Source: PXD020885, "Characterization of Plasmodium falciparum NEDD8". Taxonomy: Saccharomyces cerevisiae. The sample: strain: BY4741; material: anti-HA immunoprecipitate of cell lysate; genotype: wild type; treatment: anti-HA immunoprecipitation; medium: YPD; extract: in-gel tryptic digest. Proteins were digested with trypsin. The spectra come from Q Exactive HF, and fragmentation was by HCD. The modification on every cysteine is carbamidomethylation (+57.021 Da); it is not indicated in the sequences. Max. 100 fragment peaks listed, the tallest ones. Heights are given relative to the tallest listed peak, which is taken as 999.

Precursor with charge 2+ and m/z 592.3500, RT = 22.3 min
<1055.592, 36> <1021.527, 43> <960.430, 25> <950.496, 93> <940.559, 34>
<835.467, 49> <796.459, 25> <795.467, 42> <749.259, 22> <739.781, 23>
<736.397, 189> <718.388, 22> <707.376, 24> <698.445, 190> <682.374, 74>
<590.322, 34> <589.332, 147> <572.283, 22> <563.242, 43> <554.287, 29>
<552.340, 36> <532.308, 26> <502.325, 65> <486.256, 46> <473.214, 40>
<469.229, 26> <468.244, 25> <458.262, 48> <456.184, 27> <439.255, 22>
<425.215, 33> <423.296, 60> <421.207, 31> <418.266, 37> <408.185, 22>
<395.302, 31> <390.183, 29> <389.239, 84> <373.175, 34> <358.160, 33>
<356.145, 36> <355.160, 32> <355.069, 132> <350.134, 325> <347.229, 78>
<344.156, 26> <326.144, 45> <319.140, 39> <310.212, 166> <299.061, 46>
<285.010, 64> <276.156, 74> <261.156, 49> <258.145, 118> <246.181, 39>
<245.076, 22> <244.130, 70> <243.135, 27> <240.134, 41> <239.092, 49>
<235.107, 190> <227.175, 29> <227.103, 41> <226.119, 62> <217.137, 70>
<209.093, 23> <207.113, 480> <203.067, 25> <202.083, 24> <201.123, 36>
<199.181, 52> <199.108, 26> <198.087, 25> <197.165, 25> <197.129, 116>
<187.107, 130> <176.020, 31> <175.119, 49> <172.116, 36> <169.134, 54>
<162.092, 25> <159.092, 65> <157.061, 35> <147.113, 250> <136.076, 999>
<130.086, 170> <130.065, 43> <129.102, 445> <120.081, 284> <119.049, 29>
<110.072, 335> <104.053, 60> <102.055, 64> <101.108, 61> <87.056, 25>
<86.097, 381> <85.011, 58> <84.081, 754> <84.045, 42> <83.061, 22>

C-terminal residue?
Lysine, K.

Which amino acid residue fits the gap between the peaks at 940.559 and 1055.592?
Delta = 115.033; match: aspartate (D) (residue mass 115.027).

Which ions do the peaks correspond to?
147.113 y1 +K
276.156 y2 +E
389.239 y3 +L
502.325 y4 +L
698.445 y6 +PV
940.559 y8 +EI
1055.592 y9 +D
244.130 b2 +KD
373.175 b3 +E
486.256 b4 +I
682.374 b6 +PV
795.467 b7 +L
129.102 y1-H2O
130.086 y1-NH3
258.145 y2-H2O
226.119 b2-H2O
227.103 b2-NH3
355.160 b3-H2O
356.145 b3-NH3
468.244 b4-H2O
469.229 b4-NH3
101.108 a1
458.262 a4
310.212 int. IPV
358.160 int. DEI
423.296 int. IPVL
439.255 int. EIPV
552.340 int. PVLLE
84.045 Imm-E-H2O
84.081 Imm-K-NH3
86.097 Imm-L/I
102.055 Imm-E

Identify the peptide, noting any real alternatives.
{"KDEIPVLLEK": "99%"}